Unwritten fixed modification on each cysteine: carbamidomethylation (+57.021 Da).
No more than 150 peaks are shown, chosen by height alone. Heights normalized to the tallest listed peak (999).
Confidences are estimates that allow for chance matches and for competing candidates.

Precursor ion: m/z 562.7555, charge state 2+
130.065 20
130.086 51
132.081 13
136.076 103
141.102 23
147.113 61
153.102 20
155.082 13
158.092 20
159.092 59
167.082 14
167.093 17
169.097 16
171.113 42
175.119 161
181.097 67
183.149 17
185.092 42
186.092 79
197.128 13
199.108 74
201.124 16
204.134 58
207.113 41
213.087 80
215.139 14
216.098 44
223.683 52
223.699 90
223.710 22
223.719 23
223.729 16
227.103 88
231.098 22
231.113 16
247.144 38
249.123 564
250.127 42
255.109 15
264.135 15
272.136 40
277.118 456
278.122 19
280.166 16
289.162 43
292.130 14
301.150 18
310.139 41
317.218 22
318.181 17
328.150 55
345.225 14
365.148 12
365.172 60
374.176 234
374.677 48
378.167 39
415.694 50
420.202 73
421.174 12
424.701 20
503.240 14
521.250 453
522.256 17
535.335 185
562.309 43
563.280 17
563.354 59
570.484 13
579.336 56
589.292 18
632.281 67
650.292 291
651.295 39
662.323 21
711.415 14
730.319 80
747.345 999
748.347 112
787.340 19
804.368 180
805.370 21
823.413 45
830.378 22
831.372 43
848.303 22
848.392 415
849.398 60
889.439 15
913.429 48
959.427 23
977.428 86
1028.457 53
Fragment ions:
y1 +R	175.119
y2 +N	289.162
y3 +M	420.202
y4 +T	521.250
y5 +E	650.292
y6 +P	747.345
y6++	374.176
y7 +T	848.392
y7++	424.701
y8 +E	977.428
b2 +FE	277.118
b3 +T	378.167
y1-NH3	158.092
y2-NH3	272.136
y4-H2O	503.240
y5-H2O	632.281
y6-NH3	730.319
y6-H2O++	365.172
y7-H2O	830.378
y7-NH3	831.372
y7-H2O++	415.694
y8-H2O	959.427
a2	249.123
internal TP-CO	171.113
internal TP-H2O	181.097
internal TP	199.108
internal ET-H2O	213.087
internal PE	227.103
internal ET	231.098
internal ETP-H2O	310.139
internal ETP	328.150
a2 isotope	250.127
b2 isotope	278.122
y6++ isotope	374.677
y4 isotope	522.256
y5 isotope	651.295
y6 isotope	748.347
y7 isotope	849.398
Peptide: FETPETMNR [99%]
PTMs: none
Calculated mass: 1123.4968 Da
Cleavages seen: 8 of 8
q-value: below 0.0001
From protein: Lipoxygenase (KK1_021867, A0A151TMJ6)
Position in protein: 389-397
Species: Cajanus cajan
Neutral mass: 1123.496 Da
Order not shown by the fragments: none

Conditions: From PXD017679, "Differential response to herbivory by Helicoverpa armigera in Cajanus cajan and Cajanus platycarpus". Species sampled: Cajanus cajan. Recorded for this sample: material: leaf. Digest: trypsin. Instrument: Q Exactive HF.